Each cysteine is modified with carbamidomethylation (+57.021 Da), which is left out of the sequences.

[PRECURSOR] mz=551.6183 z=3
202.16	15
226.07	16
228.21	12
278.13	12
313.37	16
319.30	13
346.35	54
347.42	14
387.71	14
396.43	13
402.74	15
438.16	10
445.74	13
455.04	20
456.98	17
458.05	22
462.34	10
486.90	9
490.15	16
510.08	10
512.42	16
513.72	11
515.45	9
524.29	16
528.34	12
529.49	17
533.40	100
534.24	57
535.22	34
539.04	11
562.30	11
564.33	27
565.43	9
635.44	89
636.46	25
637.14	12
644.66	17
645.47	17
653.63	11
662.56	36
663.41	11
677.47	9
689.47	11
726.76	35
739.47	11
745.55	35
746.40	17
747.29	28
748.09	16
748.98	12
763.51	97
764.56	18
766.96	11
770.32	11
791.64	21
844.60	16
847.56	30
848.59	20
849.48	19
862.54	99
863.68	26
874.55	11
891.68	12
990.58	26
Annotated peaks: y3 (319.30); y6 (635.44); y7 (763.51); y8 (862.54); y9 (990.58); y12²⁺ (662.56); y13²⁺ (726.76); y14²⁺ (770.32); b2 (202.16); b5 (564.33); b7 (791.64); b7²⁺ (396.43); b9²⁺ (510.08); b8²⁺ or b12³⁺ (445.74); b5 13C (565.43); y6 13C (636.46); y7 13C (764.56); y8 13C (863.68)
Matches:
1. NSKPHVQVQTSQGDK (0.99)
Modified residues: none
Chemical formula: C68H113N23O25
Calculated mass: 1651.8278 Da
Precursor error: +3.2 ppm
Bonds covered: 9 of 14
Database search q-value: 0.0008
Observed mass: 1651.833 Da
Residues whose order the peaks leave open: P4-H5, T10-Q12, G13-K15

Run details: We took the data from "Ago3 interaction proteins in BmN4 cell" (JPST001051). Source species: Bombyx mori. Experimental condition: strain: BmN4; material: cell lysate; extract: anti-Ago3 immunoprecipitate. Digestion was done with trypsin. Acquisition details: instrument LTQ Orbitrap Velos, fragmentation CID. Low-resolution MS/MS; allow 0.5 m/z on fragment masses.